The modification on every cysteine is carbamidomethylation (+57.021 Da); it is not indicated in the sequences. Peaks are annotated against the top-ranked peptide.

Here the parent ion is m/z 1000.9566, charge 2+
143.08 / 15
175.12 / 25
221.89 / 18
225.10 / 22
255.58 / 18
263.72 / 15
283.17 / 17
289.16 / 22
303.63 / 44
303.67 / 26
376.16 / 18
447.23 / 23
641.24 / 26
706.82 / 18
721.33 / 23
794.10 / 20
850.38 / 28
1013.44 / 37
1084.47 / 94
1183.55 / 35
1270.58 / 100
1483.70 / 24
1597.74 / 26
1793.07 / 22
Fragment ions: none
Peptide: unassigned

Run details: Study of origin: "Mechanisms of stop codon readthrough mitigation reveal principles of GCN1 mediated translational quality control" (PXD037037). The study's record names Caenorhabditis elegans and Homo sapiens. Proteins were cut into peptides with trypsin. Which instrument and fragmentation? Q Exactive HF and HCD.